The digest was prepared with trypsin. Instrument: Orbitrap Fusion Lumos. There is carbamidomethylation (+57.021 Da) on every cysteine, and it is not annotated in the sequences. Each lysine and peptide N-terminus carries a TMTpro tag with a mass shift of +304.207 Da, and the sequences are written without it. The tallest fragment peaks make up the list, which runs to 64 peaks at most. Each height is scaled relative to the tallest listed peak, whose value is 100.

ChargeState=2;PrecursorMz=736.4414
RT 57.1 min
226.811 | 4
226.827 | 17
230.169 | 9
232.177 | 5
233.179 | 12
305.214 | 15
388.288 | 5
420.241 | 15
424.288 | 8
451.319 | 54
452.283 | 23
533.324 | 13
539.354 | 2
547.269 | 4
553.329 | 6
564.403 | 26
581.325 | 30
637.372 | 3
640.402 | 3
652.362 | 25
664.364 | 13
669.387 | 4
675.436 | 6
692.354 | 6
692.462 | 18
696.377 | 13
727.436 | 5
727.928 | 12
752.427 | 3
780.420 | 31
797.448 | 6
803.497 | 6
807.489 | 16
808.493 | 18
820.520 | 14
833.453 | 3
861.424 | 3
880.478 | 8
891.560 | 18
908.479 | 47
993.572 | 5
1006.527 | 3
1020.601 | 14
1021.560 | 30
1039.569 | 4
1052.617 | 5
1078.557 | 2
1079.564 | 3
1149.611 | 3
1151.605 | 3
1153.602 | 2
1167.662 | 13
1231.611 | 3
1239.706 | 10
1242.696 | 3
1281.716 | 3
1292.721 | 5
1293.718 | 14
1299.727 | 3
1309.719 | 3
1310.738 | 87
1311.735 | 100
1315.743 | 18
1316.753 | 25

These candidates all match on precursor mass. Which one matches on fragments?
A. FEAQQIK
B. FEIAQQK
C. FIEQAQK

FEAQQIK, choice A. b and y ion matches: 12 for A, 6 for B and 4 for C.

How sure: 0.99
Peak annotations:
mz,ion
305.21,tag ion
424.29,a1
451.32,y1
452.28,b1
553.33,a2
564.40,y2
581.33,b2
652.36,b3
675.44,y3-NH3
692.46,y3
727.44,precursor-H2O++
727.93,precursor-NH3++
752.43,a4
780.42,b4
803.50,y4-NH3
820.52,y4
880.48,a5
891.56,y5
908.48,b5
993.57,a6
1020.60,y6
1021.56,b6